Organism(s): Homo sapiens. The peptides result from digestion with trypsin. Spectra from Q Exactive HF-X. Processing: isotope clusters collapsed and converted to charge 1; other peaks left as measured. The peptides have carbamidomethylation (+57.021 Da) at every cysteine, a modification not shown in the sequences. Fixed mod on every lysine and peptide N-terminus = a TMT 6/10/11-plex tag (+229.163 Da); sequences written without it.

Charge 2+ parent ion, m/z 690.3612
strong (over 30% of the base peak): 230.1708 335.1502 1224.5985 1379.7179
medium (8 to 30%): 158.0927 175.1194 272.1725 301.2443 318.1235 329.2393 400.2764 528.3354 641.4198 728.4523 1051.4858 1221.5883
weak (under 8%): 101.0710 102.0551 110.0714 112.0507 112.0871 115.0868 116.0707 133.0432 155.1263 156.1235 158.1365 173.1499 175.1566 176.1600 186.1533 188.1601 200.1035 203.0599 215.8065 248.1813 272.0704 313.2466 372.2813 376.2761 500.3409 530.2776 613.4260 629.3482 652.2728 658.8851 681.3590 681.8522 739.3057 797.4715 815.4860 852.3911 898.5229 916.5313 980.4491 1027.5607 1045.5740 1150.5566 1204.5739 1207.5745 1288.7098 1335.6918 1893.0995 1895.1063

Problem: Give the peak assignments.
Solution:
175.1194: y1
335.1502: y2
652.2728: y5
739.3057: y6
852.3911: y7
980.4491: y8
1051.4858: y9
329.2393: b1
400.2764: b2
528.3354: b3
641.4198: b4
728.4523: b5
815.4860: b6
916.5313: b7
1045.5740: b8
158.0927: y1-17
318.1235: y2-17
797.4715: b6-18
898.5229: b7-18
1027.5607: b8-18
301.2443: a1
372.2813: a2
500.3409: a3
613.4260: a4
681.3590: precursor-18^2
681.8522: precursor-17^2
1379.7179: precursor
200.1035: int. AQ
101.0710: Imm-Q
102.0551: Imm-E
112.0871: Imm-R-17
133.0432: Imm-C(cam)
230.1708: whole tag

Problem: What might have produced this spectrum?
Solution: VAQLSSTECR
Match probability: 0.99
Runners-up: -

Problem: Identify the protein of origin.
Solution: Centrosome-associated protein 350 (CEP350, Q5VT06), residues 405 to 414.

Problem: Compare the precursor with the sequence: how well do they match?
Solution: Calc. m/z 690.3612, error +0.1 ppm.

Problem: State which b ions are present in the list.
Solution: b1, b2, b3, b4, b5, b6, b7 and b8.

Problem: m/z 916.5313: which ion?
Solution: m/z 916.5313 is b7: the first 7 residues (VAQLSST), charge 1+.